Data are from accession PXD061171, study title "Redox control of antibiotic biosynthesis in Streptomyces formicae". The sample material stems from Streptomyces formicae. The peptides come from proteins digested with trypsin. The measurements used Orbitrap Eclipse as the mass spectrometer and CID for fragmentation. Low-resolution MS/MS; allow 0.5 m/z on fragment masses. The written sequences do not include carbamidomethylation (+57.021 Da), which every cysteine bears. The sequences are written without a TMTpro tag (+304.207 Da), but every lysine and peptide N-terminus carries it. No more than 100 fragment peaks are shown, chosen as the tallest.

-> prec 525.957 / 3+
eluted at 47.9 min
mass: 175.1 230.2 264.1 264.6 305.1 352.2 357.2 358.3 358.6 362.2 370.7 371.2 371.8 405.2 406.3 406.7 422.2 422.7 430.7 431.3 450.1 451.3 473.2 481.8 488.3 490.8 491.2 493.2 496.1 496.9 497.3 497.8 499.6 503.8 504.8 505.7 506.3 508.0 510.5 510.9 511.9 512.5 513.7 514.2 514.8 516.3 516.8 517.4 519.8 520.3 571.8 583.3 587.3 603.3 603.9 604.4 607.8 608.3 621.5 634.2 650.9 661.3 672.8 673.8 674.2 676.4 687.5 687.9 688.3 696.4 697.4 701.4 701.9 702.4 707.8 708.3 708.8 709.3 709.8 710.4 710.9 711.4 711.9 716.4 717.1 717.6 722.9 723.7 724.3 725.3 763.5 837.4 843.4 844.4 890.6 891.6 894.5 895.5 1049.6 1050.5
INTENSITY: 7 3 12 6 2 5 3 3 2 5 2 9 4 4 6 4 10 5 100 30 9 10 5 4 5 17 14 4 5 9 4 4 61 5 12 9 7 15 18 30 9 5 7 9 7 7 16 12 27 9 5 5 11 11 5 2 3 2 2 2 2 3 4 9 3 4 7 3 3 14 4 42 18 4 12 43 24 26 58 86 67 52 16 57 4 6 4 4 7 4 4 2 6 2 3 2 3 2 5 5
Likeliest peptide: GPGAEFGERPVR
Probability correct: 99%
Formula: C63[13C]7H111N19[15N]2O20
Monoisotopic mass: 1574.8490 Da
Intensity explained: 23%
Protein's organism: Streptomyces formicae
Neutral mass: 1574.849 Da
Interpreted peaks:
175.1,y1
264.1,y4^2+
362.2,b1
371.2,y3
430.7,y7^2+
488.3,a3
520.3,precursor-H2O^3+
587.3,b4
603.3,b9^2+
696.4,y6-NH3
697.4,y6-NH3 iso1
701.4,b11^2+
716.4,b5
1049.6,b8